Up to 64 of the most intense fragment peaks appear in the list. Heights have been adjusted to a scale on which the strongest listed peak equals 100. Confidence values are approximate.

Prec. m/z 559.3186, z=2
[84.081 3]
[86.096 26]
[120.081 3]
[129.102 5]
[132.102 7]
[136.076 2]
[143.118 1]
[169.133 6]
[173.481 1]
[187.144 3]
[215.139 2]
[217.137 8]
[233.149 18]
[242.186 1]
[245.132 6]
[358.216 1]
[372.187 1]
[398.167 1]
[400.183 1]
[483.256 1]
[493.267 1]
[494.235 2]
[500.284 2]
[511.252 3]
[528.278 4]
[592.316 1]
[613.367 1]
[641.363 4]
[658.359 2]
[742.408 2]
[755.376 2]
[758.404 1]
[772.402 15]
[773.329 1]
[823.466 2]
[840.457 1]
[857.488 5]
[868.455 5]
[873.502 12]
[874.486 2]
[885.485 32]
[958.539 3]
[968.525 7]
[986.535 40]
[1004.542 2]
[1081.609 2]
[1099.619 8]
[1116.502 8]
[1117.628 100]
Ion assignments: 84.081 imm. K-NH3 | 86.096 imm. L/I | 132.102 y1 | 215.139 y2-H2O | 217.137 a2 | 233.149 y2 | 242.186 int(LK) | 245.132 b2 | 358.216 b3 | 400.183 int(GDNI) | 658.359 b6 | 742.408 y7-H2O | 755.376 b7-NH3 | 772.402 b7 | 857.488 a8 | 868.455 b8-NH3 | 873.502 y8 | 885.485 b8 | 958.539 a9 | 968.525 b9-H2O | 986.535 b9 | 1004.542 y9 | 1117.628 precursor
Possible identities:
- IMLKGDNITL [almost certain]
PTMs: none | Chemical formula: C49H88N12O15S | Precursor error: +1.2 ppm | Intensity explained: 81% | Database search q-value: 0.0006 | Source protein: Small nuclear ribonucleoprotein E (SNRPE, P62304) | Position in protein: 77-86

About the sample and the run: The sample was sourced from Homo sapiens. Recorded for this sample: run type: fraction series; strain: SK-N-MC expressing HLA-A*02:01; material: cells; health: Ewing sarcoma; treatment: untreated; extract: HLA class I peptides (bb7.2 immunoprecipitation); fraction: 4. The analysis was done without digesting the sample with a protease. Instrument = Orbitrap Fusion.